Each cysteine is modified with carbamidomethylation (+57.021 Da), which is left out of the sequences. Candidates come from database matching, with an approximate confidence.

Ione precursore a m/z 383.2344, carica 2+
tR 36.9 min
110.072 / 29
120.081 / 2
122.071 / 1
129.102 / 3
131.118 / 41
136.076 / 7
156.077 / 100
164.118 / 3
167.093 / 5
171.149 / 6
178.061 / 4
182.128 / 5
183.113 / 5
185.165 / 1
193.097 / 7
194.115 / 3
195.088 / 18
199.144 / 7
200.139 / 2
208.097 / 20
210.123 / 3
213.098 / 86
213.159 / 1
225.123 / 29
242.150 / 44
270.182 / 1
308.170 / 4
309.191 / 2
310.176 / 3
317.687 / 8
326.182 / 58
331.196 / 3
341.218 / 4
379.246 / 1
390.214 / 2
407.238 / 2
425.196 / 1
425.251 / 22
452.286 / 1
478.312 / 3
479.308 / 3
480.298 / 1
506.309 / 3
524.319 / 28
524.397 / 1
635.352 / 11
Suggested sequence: LQVVLGH
Confidence: very strong, 99%
Molecular formula: C35H60N10O9
Monoisotopic mass: 764.4545 Da
Precursor error: -0.3 ppm
Share of listed intensity explained: 76%
Backbone bonds with an ion: 5 of 6
Source protein: 3-ketoacyl-CoA thiolase, peroxisomal (ACAA1, P09110)
Position in protein: 4-10
Protein's organism: Homo sapiens
Observed mass: 764.454 Da
Order not shown by the fragments: L1-Q2
Peak annotations: 156.077 (y1) | 213.098 (y2) | 326.182 (y3) | 242.150 (b2) | 225.123 (b2-17) | 110.072 (imm H) | 524.319 (y5) | 425.251 (y4) | 195.088 (y2-18) | 635.352 (y6-17) | 199.144 (int. VV) | 171.149 (int. VV-28) | 341.218 (b3) | 308.170 (y3-18) | 407.238 (y4-18) | 270.182 (int. VLG) | 185.165 (int. VL-28) | 213.159 (int. VL)

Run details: Species of origin: Homo sapiens. Note that fragmentation was by HCD.